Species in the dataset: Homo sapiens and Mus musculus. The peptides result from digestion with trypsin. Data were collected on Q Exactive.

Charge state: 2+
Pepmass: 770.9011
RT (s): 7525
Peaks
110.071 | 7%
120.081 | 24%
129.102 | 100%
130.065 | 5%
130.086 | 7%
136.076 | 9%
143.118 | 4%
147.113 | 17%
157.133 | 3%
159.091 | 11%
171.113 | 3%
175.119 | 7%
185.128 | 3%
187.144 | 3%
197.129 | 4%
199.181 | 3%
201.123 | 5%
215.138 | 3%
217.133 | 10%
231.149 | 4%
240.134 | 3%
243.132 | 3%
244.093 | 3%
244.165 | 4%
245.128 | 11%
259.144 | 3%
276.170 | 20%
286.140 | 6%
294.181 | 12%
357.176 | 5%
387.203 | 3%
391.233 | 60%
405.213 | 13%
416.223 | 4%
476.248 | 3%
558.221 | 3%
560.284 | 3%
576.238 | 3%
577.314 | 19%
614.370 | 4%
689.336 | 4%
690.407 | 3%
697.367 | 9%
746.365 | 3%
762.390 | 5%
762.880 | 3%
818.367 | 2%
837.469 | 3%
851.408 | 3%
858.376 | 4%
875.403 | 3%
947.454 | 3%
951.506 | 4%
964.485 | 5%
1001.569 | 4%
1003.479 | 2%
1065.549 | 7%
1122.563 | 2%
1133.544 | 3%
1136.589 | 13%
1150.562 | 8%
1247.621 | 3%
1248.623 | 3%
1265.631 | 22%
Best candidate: FKEANNFLWPFK (secure)
Formula: C77H105N17O17
Monoisotopic mass: 1539.7874 Da
Mass error: +0.1 ppm
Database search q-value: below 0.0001
Precursor neutral mass: 1539.788 Da
Peaks accounted for:
- 120.08: Imm-F
- 129.10: y1-H2O
- 130.09: y1-NH3
- 147.11: y1
- 159.09: Imm-W
- 217.13: internal-PF-CO
- 245.13: internal-PF
- 259.14: b2-NH3
- 276.17: b2
- 294.18: y2
- 387.20: b3-H2O
- 391.23: y3
- 405.21: b3
- 476.25: b4
- 560.28: y4-NH3
- 577.31: y4
- 689.34: b11-NH3 2+
- 697.37: y11 2+
- 762.39: prec-NH3 2+
- 837.47: y6
- 851.41: b7
- 947.45: b8-NH3
- 951.51: y7
- 964.49: b8
- 1065.55: y8
- 1133.54: b9-NH3
- 1136.59: y9
- 1150.56: b9
- 1247.62: b10
- 1248.62: b10 M+1
- 1265.63: y10